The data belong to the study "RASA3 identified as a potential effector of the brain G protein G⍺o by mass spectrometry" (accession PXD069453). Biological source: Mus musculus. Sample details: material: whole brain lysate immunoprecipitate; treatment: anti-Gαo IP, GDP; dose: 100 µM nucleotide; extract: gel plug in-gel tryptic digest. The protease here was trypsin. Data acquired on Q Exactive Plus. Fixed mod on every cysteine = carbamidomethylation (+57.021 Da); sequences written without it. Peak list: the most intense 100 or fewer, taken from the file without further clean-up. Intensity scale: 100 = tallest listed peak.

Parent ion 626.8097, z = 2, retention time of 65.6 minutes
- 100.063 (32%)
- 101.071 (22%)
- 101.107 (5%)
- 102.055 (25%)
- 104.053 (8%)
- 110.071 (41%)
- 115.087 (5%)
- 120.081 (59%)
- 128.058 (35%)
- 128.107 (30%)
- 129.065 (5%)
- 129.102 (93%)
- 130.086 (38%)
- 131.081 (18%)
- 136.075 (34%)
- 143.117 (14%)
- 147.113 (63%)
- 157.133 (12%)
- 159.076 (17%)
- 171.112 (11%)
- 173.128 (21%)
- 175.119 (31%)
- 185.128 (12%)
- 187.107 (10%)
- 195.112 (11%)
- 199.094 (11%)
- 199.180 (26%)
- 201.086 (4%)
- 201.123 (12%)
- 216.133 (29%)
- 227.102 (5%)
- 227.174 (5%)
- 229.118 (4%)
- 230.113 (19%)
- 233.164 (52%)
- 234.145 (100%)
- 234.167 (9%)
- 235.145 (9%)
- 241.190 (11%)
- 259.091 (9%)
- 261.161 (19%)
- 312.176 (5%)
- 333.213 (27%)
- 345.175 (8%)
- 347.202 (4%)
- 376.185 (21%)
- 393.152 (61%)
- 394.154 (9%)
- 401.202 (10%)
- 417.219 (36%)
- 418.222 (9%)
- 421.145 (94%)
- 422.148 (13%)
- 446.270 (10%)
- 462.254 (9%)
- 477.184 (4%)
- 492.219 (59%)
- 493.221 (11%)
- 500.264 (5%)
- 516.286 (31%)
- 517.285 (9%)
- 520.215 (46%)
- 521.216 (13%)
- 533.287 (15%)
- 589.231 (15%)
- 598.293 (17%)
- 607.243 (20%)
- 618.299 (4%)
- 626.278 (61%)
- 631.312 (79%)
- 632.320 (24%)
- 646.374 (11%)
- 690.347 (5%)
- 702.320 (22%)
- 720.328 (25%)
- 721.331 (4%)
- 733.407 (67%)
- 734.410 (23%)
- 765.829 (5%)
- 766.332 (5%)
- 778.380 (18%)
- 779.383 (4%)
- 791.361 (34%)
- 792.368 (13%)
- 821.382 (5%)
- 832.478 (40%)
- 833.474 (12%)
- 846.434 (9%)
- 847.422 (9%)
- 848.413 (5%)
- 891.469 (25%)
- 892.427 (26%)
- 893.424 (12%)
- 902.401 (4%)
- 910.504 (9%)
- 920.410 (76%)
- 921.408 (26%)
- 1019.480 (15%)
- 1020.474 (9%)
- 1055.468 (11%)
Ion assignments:
ion	m/z
imm. Q	101.07
imm. K	101.11
imm. E	102.06
imm. H	110.07
y1-H2O+	129.10
y1-NH3+	130.09
y1+	147.11
y2-H2O+	216.13
y2+	234.15
y3+	333.21
a4+	393.15
a4+ 13C	394.15
int(SLAE)	401.20
b4+	421.15
b4+ 13C	422.15
y4+	462.25
a5+	492.22
a5+ 13C	493.22
b5+	520.22
b5+ 13C	521.22
y5+	533.29
b6-H2O+	589.23
b6+	607.24
precursor-NH3++	618.30
y6+	646.37
b7-H2O+	702.32
b7+	720.33
b7+ 13C	721.33
y7+	733.41
y7+ 13C	734.41
b8+	791.36
b8+ 13C	792.37
y8+	832.48
y8+ 13C	833.47
b9-H2O+	902.40
b9+	920.41
b9+ 13C	921.41
b10+	1019.48
Proposed sequence: [-17.0265]-QDGHVSLAEVSK (confidence 99%)
Theoretical neutral mass: 1251.6095 Da | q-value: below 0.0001 | Protein match: Calmin (Clmn, Q8C5W0) | Protein positions: 463-474 | Taxon: Mus musculus | Neutral mass: 1251.605 Da